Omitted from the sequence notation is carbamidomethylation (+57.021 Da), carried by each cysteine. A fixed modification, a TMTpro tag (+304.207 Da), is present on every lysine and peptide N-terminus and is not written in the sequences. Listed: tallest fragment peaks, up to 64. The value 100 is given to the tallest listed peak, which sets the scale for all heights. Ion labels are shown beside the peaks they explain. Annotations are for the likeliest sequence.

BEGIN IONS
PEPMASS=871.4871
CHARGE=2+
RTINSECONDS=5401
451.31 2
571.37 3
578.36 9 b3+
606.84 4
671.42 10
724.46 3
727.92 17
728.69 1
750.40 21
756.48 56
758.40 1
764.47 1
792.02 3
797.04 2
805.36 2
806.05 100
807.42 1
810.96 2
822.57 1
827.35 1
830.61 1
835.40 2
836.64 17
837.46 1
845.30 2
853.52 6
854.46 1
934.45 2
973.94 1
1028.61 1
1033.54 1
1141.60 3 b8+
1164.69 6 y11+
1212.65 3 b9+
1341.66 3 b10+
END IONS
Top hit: SGEPPQQLAELGVL, 90%
Modified residues: only the fixed ones
Formula: C71[13C]7H129N17[15N]2O25
Bond coverage: 4 of 13
From protein: 3-oxoacyl-[acyl-carrier-protein] reductase (KY5_1720c, A0A291Q5D0)
Organism: Streptomyces formicae
Specificity: one end was not made by the enzyme
Order not shown by the fragments: S1-E3, P4-L8, L11-L14

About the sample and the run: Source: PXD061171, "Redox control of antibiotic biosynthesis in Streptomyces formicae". organism=Streptomyces formicae. Digestion protease: trypsin. MS instrument: Orbitrap Eclipse | fragmentation: CID. MS2 resolution: low (0.5 m/z tolerance).